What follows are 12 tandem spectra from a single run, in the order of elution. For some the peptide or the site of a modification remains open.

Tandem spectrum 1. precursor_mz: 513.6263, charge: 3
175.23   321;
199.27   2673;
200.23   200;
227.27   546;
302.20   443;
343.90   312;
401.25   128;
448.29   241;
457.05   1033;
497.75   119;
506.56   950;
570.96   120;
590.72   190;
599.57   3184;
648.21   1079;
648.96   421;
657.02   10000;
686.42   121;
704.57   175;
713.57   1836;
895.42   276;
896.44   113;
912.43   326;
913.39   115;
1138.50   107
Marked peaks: 175.23 is y1+, 343.90 is y6++, 912.43 is y8+, 457.05 is y8++, 506.56 is y9++, 599.57 is y11++, 657.02 is y12++, 713.57 is y13++, 227.27 is b2+, 895.42 is y8-NH3+, 199.27 is a2+, 648.21 is y12-H2O++ or y12-NH3++, 896.44 is y8-NH3+ 13C, 913.39 is y8+ 13C
Sequences that fit:
#1 IIN[+0.9840]GEVPEGLKGRR | very likely, 90%
Elemental formula: C66H115N21O21
Theoretical neutral mass: 1537.8576 Da
Error: -0.4 ppm
Share of listed intensity explained: 91%
Bond coverage: 7 of 13

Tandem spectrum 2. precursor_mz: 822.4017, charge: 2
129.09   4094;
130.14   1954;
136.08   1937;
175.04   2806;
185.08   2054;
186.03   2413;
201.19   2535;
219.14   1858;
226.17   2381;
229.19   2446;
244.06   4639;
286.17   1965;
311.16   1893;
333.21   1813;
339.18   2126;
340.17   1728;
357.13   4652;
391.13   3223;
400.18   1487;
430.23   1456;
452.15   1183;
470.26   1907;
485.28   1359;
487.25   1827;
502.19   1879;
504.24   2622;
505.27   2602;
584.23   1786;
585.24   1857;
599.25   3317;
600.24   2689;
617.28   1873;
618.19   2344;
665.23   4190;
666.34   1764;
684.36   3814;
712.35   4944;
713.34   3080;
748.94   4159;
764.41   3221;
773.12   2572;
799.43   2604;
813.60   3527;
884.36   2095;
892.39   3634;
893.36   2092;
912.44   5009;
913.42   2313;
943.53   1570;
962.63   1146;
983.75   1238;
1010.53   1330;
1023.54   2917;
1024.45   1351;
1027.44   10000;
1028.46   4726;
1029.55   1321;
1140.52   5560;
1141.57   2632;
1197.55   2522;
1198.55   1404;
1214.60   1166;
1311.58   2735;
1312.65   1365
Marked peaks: 219.14 is y2+, 333.21 is y3+, 504.24 is y5+, 617.28 is y6+, 773.12 is y14++, 485.28 is b4+, 599.25 is b5+, 712.35 is b6+, 799.43 is b7+, 400.18 is b7++, 912.44 is b8+, 1027.44 is b9+, 1140.52 is b10+, 1197.55 is b11+, 1311.58 is b12+, 748.94 is b14++, 1010.53 is b9-NH3+, 186.03 is a2+, 684.36 is a6+, 813.60 is precursor-H2O++, 913.42 is b8+ 13C, 1028.46 is b9+ 13C, 1141.57 is b10+ 13C, 1198.55 is b11+ 13C, 1312.65 is b12+ 13C
Sequences that fit:
#1 VNRDNISLDLGNNAE | near certain, 99%
Elemental formula: C66H110N22O27
Theoretical neutral mass: 1642.7911 Da
Error: -1.4 ppm
Share of listed intensity explained: 46%
Bond coverage: 12 of 14
Peptide ends: one end was not made by the enzyme

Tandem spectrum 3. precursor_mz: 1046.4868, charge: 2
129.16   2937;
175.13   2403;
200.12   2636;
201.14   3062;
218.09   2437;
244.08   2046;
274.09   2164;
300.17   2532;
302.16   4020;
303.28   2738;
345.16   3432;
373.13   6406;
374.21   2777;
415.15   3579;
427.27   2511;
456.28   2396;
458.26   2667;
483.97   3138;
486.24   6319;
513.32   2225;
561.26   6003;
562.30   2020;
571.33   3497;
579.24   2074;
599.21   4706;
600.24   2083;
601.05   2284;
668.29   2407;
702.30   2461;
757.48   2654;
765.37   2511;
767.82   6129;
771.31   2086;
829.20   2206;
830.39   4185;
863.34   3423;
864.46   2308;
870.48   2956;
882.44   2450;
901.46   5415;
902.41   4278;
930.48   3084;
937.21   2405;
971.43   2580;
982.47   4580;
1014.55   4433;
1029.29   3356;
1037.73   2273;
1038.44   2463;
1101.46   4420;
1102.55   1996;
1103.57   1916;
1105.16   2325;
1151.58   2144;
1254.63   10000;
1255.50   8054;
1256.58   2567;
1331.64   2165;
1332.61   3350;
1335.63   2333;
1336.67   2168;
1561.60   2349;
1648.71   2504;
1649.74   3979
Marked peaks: 374.21 is y4+, 702.30 is y7+, 830.39 is y9+, 901.46 is y10+, 1014.55 is y11+, 1101.46 is y12+, 1331.64 is y14+, 1561.60 is y16+, 1648.71 is y17+, 302.16 is b3+, 373.13 is b4+, 129.16 is y1-H2O+, 427.27 is y5-H2O+, 513.32 is b6-H2O+, 274.09 is a3+, 345.16 is a4+, 1037.73 is precursor-H2O++, 1038.44 is precursor-NH3++, 1102.55 is y12+ 13C
Sequences that fit:
#1 VSDAASN[+0.9840]DTESLAGAEQAAGVK | very likely, 90%
Elemental formula: C84H138N24O38
Theoretical neutral mass: 2090.9604 Da
Error: -0.6 ppm
Share of listed intensity explained: 29%
Bond coverage: 11 of 21

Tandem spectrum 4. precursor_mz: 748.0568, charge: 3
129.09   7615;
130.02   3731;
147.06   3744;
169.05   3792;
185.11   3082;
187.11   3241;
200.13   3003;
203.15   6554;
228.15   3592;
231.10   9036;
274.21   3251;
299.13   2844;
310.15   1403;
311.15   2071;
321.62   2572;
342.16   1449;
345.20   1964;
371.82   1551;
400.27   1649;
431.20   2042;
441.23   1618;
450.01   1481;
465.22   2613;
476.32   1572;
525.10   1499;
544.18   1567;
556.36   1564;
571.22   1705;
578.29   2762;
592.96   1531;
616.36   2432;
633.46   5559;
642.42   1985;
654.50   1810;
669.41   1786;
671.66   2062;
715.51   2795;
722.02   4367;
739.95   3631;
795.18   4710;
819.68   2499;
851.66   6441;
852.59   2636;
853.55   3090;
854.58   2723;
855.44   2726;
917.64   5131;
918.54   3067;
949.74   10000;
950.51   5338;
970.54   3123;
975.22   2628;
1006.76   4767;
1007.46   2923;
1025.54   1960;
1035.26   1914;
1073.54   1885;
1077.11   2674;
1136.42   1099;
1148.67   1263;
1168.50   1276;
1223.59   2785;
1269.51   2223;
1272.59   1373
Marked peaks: 147.06 is y1+, 400.27 is y4+, 556.36 is y5+, 669.41 is y6+, 592.96 is y11++, 795.18 is y15++, 851.66 is y16++, 949.74 is y18++, 633.46 is y18+++, 1006.76 is y19++, 671.66 is y19+++, 231.10 is b2+, 345.20 is b3+, 654.50 is b6+, 129.09 is y1-H2O+, 228.15 is y2-H2O+, 203.15 is a2+
Sequences that fit:
#1 TENPVIM[+15.9949]GLSSQN[+0.9840]GQLRGPVK | likely, 80%
#2 TENPVIM[+15.9949]GLSSQ[+0.9840]NGQLRGPVK | long shot, 10%
#3 TENPVIM[+15.9949]GLSSQNGQ[+0.9840]LRGPVK | long shot, 10%
The site of the modification is ambiguous.
Protein match: Probable ATP-dependent RNA helicase DDX6 (Ddx6, P54823)
Position in protein: 6-26

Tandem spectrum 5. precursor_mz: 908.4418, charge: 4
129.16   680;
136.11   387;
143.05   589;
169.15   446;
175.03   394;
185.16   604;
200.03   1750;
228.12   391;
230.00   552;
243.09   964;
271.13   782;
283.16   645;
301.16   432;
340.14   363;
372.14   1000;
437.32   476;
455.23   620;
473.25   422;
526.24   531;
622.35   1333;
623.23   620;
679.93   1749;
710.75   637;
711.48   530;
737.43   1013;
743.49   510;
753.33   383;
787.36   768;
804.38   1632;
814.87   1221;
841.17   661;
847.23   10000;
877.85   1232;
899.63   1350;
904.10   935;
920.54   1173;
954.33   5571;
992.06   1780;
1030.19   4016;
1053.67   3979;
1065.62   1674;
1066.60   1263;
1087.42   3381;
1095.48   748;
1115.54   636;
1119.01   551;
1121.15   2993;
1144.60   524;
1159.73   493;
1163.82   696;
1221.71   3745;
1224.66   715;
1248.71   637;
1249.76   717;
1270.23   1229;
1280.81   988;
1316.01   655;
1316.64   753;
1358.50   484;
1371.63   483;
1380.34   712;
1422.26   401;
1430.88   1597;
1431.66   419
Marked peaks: 743.49 is y6+, 1115.54 is y10+, 622.35 is y11++, 1358.50 is y12+, 679.93 is y12++, 737.43 is y13++, 1095.48 is y20++, 1159.73 is y21++, 1280.81 is y23++, 1316.01 is y24++, 877.85 is y24+++, 1380.34 is y25++, 920.54 is y25+++, 1430.88 is y26++, 954.33 is y26+++, 992.06 is y27+++, 1053.67 is y29+++, 1087.42 is y30+++, 1121.15 is y31+++, 143.05 is b2+, 200.03 is b3+, 271.13 is b4+, 372.14 is b5+, 473.25 is b6+, 129.16 is y1-H2O+, 455.23 is b6-H2O+, 526.24 is b7-H2O+, 753.33 is b9-H2O+, 1249.76 is b25-H2O++, 243.09 is y2-NH3+ or a4+, 1030.19 is y19++ or b21++, 904.10 is precursor-H2O++++
Sequences that fit:
#1 AAGATTANITQAIEQMRGGESVN[+0.9840]DQGAEDQRQALK | very likely, 95%
Elemental formula: C146H244N48O58S
Theoretical neutral mass: 3629.7340 Da
Error: +1.1 ppm
Share of listed intensity explained: 56%
Bond coverage: 17 of 34

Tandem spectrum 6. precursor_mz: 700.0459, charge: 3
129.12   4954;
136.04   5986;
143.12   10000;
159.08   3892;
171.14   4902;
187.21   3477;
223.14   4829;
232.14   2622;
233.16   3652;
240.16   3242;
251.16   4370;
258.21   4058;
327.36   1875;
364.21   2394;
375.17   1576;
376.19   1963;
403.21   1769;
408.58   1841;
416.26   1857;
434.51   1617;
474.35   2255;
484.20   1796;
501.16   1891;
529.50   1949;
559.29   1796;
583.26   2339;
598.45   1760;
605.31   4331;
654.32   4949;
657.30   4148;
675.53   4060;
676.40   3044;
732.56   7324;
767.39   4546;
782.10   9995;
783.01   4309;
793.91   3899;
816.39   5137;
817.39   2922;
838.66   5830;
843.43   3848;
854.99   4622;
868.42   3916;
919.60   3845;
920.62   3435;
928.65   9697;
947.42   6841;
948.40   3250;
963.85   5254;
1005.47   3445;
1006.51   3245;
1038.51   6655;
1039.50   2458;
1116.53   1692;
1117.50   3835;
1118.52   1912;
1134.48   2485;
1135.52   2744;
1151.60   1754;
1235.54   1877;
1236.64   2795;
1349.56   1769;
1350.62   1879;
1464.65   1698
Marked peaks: 232.14 is y2+, 484.20 is y4+, 583.26 is y5+, 654.32 is y6+, 767.39 is y7+, 868.42 is y8+, 1038.51 is y10+, 1151.60 is y11+, 605.31 is b5+, 816.39 is b7+, 408.58 is b7++, 947.42 is b8+, 474.35 is b8++, 1117.50 is b10+, 559.29 is b10++, 129.12 is a1+, 817.39 is b7+ 13C, 948.40 is b8+ 13C, 1039.50 is y10+ 13C, 1118.52 is b10+ 13C
Sequences that fit:
#1 RSTIFPNMIGLTIAVHN[+0.9840]GR | very likely, 85%
#2 RSTIFPNMIGLTIAVHNGR[+0.9840] | long shot, 5%
The site of the modification is ambiguous.
Elemental formula: C92H152N28O26S
Theoretical neutral mass: 2097.1153 Da
Error: +0.3 ppm
Share of listed intensity explained: 30%
Bond coverage: 11 of 18

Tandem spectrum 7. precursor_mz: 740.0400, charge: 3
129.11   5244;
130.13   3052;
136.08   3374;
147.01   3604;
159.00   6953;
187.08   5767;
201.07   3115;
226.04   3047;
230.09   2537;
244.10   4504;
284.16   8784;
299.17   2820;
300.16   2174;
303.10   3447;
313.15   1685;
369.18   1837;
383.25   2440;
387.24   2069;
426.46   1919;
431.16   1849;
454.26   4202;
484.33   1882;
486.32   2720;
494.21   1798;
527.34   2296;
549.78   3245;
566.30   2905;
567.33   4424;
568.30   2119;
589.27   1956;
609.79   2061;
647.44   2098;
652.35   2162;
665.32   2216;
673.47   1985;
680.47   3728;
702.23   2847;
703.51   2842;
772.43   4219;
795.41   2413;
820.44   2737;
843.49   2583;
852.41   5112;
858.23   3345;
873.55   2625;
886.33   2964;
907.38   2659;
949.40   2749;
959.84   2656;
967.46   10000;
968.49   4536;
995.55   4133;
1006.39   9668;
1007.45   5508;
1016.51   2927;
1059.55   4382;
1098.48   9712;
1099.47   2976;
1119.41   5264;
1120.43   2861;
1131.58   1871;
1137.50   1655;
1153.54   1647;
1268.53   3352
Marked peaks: 147.01 is y1+, 284.16 is y2+, 383.25 is y3+, 454.26 is y4+, 567.33 is y5+, 680.47 is y6+, 795.41 is y7+, 852.41 is y8+, 967.46 is y9+, 484.33 is y9++, 1098.48 is y10+, 549.78 is y10++, 1268.53 is y12+, 1059.55 is y20++, 187.08 is b2+, 244.10 is b3+, 949.40 is b9+, 1006.39 is b10+, 1119.41 is b11+, 129.11 is y1-H2O+, 226.04 is b3-H2O+, 873.55 is b17-H2O++, 159.00 is a2+, 568.30 is y5+ 13C, 968.49 is y9+ 13C, 1007.45 is b10+ 13C, 1099.47 is y10+ 13C, 1120.43 is b11+ 13C
Sequences that fit:
#1 VSGMSMKDIGIMDGDLLAVHK with an M+1 precursor | near certain, 99%
Elemental formula: C94H161N25O30S3
Theoretical neutral mass: 2216.1003 Da
Share of listed intensity explained: 59%
Bond coverage: 15 of 20

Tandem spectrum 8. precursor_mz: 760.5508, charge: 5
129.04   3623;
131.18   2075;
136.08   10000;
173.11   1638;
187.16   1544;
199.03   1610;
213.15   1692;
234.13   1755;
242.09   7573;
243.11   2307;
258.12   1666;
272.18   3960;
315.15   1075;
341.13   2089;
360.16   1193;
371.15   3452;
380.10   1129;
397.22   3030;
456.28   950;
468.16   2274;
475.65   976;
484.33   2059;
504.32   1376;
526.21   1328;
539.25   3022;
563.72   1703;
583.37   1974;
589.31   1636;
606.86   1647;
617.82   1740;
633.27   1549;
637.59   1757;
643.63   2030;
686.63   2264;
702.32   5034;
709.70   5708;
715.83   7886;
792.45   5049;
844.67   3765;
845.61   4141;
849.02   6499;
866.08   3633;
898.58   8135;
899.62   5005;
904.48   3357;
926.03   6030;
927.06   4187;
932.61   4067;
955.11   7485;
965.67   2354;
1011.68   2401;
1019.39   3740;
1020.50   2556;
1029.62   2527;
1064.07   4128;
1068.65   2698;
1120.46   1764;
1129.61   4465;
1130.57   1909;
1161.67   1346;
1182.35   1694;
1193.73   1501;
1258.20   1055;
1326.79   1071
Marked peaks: 234.13 is y2+, 397.22 is y3+, 199.03 is y3++, 468.16 is y4+, 539.25 is y5+, 702.32 is y6+, 904.48 is y8+, 1019.39 is y9+, 1182.35 is y10+, 187.16 is b3++, 633.27 is b5+, 504.32 is b8++, 643.63 is b16+++, 1029.62 is b17++, 715.83 is b18+++, 1129.61 is b19++, 1193.73 is b20++, 1258.20 is b21++, 129.04 is y1-H2O+, 380.10 is y3-NH3+, 1064.07 is b18-H2O++, 1120.46 is b19-H2O++, 136.08 is Y immonium, 1020.50 is y9+ 13C
Sequences that fit:
#1 SREFLMKDAYSFHTSQESLQETYDAMYAAYSK with an M+1 precursor | near certain, 98%
Elemental formula: C168H245N41O56S2
Theoretical neutral mass: 3796.7025 Da
Share of listed intensity explained: 37%
Bond coverage: 17 of 31

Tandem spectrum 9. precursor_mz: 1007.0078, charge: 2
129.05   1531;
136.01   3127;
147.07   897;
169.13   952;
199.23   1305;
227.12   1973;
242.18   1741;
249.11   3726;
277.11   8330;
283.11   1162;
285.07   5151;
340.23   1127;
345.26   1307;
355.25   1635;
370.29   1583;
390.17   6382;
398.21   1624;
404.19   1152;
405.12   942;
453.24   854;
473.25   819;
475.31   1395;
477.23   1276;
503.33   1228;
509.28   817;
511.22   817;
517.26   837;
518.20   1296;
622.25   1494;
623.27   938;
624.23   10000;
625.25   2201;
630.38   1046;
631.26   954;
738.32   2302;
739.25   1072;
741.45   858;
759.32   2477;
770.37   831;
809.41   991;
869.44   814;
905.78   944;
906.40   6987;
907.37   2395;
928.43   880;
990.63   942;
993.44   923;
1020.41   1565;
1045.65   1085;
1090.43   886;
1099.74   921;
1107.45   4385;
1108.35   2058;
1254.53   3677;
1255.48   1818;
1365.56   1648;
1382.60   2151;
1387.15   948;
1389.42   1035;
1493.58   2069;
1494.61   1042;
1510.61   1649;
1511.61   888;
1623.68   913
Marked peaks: 285.07 is y2+, 398.21 is y3+, 624.23 is y5+, 738.32 is y6+, 809.41 is y7+, 906.40 is y8+, 1020.41 is y9+, 511.22 is y9++, 1107.45 is y10+, 1254.53 is y11+, 1382.60 is y12+, 1510.61 is y13+, 1623.68 is y14+, 277.11 is b2+, 390.17 is b3+, 503.33 is b4+, 759.32 is b6+, 993.44 is b8+, 1365.56 is y12-NH3+, 1493.58 is y13-NH3+, 741.45 is b6-H2O+, 249.11 is a2+, 475.31 is a4+, 1090.43 is y10-NH3+ or b9-NH3+, 625.25 is y5+ 13C, 739.25 is y6+ 13C, 907.37 is y8+ 13C, 1108.35 is y10+ 13C, 1255.48 is y11+ 13C, 1494.61 is y13-NH3+ 13C, 1511.61 is y13+ 13C
Sequences that fit:
#1 YLLLQQFSNPANPEIHE | near certain, 99%
Elemental formula: C92H137N23O28
Theoretical neutral mass: 2012.0003 Da
Error: +0.4 ppm
Share of listed intensity explained: 68%
Bond coverage: 13 of 16
Peptide ends: one end was not made by the enzyme

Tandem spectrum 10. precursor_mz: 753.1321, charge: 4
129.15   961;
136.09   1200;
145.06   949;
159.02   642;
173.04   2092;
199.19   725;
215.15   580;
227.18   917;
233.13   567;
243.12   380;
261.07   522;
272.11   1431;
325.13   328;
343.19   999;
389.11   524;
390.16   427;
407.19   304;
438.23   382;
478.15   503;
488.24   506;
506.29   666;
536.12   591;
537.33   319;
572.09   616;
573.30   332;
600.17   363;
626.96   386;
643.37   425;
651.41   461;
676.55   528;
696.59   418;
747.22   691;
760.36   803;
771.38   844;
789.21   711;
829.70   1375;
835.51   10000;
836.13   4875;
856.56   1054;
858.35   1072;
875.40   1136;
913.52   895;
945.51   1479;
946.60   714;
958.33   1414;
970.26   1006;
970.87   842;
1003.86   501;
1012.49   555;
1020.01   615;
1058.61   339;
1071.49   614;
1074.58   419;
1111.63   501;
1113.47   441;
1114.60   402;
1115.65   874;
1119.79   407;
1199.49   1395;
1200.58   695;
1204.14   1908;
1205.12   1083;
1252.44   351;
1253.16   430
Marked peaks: 760.36 is y6+, 875.40 is y7+, 438.23 is y7++, 1074.58 is y9+, 913.52 is y15++, 970.87 is y16++, 1020.01 is y17++, 1204.14 is y21++, 835.51 is y22+++, 173.04 is b2+, 272.11 is b3+, 343.19 is b4+, 506.29 is b5+, 771.38 is b8+, 858.35 is b9+, 643.37 is b13++, 1003.86 is b19++, 325.13 is b4-H2O+, 488.24 is b5-H2O+, 145.06 is a2+, 829.70 is y22-H2O+++ or y22-NH3+++, 136.09 is Y immonium, 159.02 is W immonium
Sequences that fit:
#1 TAVAYPPASLVNTFGEWMAKN[+0.9840]DKTQLR | very likely, 85%
#2 TAVAYPPASLVNTFGEWMAKNDKTQ[+0.9840]LR | long shot, 5%
#3 TAVAYPPASLVNTFGEWMAKNDKTQLR[+0.9840] | long shot, 5%
The site of the modification is ambiguous.
Elemental formula: C135H209N35O41S
Theoretical neutral mass: 3008.5066 Da
Error: -2.4 ppm
Share of listed intensity explained: 50%
Bond coverage: 15 of 26

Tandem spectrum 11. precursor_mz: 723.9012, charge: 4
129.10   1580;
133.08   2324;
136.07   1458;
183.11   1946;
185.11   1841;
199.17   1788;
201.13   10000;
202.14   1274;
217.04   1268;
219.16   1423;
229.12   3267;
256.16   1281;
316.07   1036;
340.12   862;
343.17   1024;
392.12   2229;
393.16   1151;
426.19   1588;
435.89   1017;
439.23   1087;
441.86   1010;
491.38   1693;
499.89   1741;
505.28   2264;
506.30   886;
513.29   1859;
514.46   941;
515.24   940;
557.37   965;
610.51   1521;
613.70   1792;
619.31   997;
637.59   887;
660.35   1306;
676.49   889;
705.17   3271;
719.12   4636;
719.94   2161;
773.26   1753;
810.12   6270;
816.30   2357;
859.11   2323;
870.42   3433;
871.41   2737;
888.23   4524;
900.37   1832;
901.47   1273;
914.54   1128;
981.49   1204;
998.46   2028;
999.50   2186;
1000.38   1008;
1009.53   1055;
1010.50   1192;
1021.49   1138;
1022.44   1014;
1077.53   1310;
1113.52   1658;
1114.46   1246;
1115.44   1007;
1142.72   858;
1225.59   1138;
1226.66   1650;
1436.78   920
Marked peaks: 660.35 is y5+, 773.26 is y6+, 870.42 is y7+, 435.89 is y7++, 998.46 is y8+, 499.89 is y8++, 1113.52 is y9+, 557.37 is y9++, 1226.66 is y10+, 1436.78 is y12+, 719.12 is y12++, 1009.53 is y17++, 229.12 is b2+, 316.07 is b3+, 129.10 is y1-H2O+, 513.29 is y4-H2O+, 981.49 is y8-NH3+, 201.13 is a2+, 1010.50 is b18++ or b9-H2O+, 1114.46 is y9+ 13C
Sequences that fit:
#1 DLSEAQVERLLQAPLIDQPLELRDK with an M+3 precursor | near certain, 98%
Elemental formula: C126H213N35O42
Theoretical neutral mass: 2888.5607 Da
Share of listed intensity explained: 37%
Bond coverage: 10 of 24

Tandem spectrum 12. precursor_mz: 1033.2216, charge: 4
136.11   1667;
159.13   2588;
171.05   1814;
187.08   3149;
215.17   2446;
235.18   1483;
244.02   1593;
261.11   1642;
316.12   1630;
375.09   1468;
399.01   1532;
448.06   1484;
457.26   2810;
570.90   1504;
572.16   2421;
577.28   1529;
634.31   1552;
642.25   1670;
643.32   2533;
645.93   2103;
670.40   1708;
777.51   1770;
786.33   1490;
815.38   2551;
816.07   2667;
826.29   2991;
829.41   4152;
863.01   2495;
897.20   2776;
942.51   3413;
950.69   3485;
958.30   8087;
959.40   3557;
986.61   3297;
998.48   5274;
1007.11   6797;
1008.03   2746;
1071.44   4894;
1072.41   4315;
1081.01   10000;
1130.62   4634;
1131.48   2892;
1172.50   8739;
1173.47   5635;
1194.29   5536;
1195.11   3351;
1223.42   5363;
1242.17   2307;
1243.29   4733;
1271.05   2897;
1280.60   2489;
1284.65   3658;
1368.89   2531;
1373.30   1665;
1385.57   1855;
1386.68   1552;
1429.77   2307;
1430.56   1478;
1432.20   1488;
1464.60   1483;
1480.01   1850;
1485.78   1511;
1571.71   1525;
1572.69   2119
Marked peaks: 457.26 is y3+, 572.16 is y4+, 643.32 is y5+, 829.41 is y7+, 958.30 is y8+, 1071.44 is y9+, 1172.50 is y10+, 1385.57 is y12+, 1571.71 is y14+, 244.02 is b2+, 399.01 is b7++, 570.90 is b10++, 950.69 is b17++, 1007.11 is b18++, 1081.01 is b19++, 1130.62 is b20++, 1194.29 is b21++, 1223.42 is b22++, 1429.77 is b26++, 986.61 is b27+++, 998.48 is b18-H2O++, 786.33 is b14++ or y14++, 136.11 is Y immonium, 959.40 is y8+ 13C, 1173.47 is y10+ 13C, 1386.68 is y12+ 13C
Sequences that fit:
#1 DQGSRHDSEQDNSDNNTIFVQGLGENVTIESVADYFK with an M+1 precursor | likely, 80%
#2 DQGSRHDSEQDNSDNNTIFVQGLGEN[+0.9840]VTIESVADYFK | long shot, 5%
#3 other | long shot, 15%

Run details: For digestion, trypsin was used. How were the spectra acquired? On Orbitrap Fusion, using HCD. Fragment masses are of low resolution, good to about 0.5 m/z.